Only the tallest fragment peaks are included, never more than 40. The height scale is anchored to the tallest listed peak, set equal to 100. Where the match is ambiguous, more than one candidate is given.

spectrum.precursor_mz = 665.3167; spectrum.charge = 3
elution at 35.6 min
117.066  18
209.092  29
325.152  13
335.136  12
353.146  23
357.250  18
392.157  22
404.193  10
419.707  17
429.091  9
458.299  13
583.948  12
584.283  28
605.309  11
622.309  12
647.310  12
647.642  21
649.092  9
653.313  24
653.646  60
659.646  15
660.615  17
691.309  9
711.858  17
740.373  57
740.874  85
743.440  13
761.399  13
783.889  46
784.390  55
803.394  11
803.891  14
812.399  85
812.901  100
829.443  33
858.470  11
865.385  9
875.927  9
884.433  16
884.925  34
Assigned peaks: 761.40 is y6 | 605.31 is y9 2+ +YWV | 711.86 is y12 2+ +GGV | 740.37 is y13 2+ +G | 783.89 is y14 2+ +S | 812.40 is y15 2+ +G | 884.43 is y17 2+ +GS | 622.31 is y18 3+ +P | 803.39 is y15-H2O 2+ | 803.89 is y15-NH3 2+ | 875.93 is y17-NH3 2+ | 209.09 is b2-H2O | 353.15 is b4-H2O | 659.65 is precursor-NH3 3+ | 740.87 is y13 2+ M+1 | 784.39 is y14 2+ M+1 | 812.90 is y15 2+ M+1
Best candidate: EPGSGSGGGVYWVDSQQKR
Probability correct: 90%
Modifications: none
Chemical formula: C85H128N26O30
Calculated monoisotopic mass: 1992.9290 Da
Precursor mass error: -0.3 ppm
Protein match: Exosome complex component RRP40 (EXOSC3, Q9NQT5)
Species: Homo sapiens
Precursor neutral mass: 1992.928 Da
Order not fixed by the main ion series: G3-S4, G8-V10, Y11-V13, D14-R19

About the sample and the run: organism=Homo sapiens. Enzyme used for proteolysis: trypsin. Fragmentation was done with HCD.